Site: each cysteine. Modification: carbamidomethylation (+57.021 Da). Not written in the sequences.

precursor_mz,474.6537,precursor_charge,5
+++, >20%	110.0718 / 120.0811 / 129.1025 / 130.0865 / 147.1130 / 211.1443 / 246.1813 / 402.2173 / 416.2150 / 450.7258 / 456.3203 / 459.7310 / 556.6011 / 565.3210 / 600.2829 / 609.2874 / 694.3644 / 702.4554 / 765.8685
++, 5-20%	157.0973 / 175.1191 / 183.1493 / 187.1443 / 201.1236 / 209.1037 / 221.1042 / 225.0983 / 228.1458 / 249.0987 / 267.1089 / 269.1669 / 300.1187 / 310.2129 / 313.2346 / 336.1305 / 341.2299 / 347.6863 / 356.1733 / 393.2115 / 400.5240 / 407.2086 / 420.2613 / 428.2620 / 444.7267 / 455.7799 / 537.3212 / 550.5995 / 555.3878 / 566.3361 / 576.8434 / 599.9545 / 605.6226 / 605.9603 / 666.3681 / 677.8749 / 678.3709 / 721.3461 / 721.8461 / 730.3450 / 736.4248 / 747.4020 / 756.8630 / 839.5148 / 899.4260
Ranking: {"RAISHEHSPSDLEAHFVPLVK": "99%"}
Chemical formula: C106H165N31O31
Calculated monoisotopic mass: 2368.2288 Da
Error: +1.4 ppm
Backbone bonds with an ion: 16 of 20
Protein match: Serine/threonine-protein phosphatase 2A 65 kDa regulatory subunit A alpha isoform (PPP2R1A, P30153)
Observed mass: 2368.232 Da
Residues whose order the peaks leave open: R1-A2, S10-D11, L12-E13, P18-L19
Interpreted peaks: 110.0718 imm. H, 120.0811 imm. F, 129.1025 y1-H2O, 130.0865 y1-NH3, 147.1130 y1, 183.1493 PL-CO internal, 201.1236 IS internal, 209.1037 AH internal, 211.1443 PL internal, 225.0983 SH internal, 228.1458 b2, 246.1813 y2, 249.0987 HE-H2O internal, 267.1089 HE internal, 300.1187 PSD internal, 310.2129 VPL internal, 313.2346 a3, 341.2299 b3, 347.6863 b6²⁺, 356.1733 AHF internal, 407.2086 b7-H2O²⁺, 416.2150 b7²⁺, 420.2613 y7²⁺, 428.2620 b4, 450.7258 b8-H2O²⁺, 455.7799 y8²⁺, 456.3203 y4, 459.7310 b8²⁺, 555.3878 y5, 556.6011 b15³⁺, 565.3210 b5, 576.8434 y10²⁺, 600.2829 b11-H2O²⁺, 605.6226 b16³⁺, 605.9603 b16³⁺+i, 609.2874 b11²⁺, 666.3681 a6, 677.8749 y12²⁺, 678.3709 y12²⁺+i, 694.3644 b6, 702.4554 y6, 721.3461 b13-H2O²⁺, 721.8461 b13-H2O²⁺+i, 730.3450 b13²⁺, 756.8630 b14-H2O²⁺, 765.8685 b14²⁺, 839.5148 y7, 899.4260 b16-NH3²⁺

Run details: Species: Homo sapiens. Fragmentation: HCD.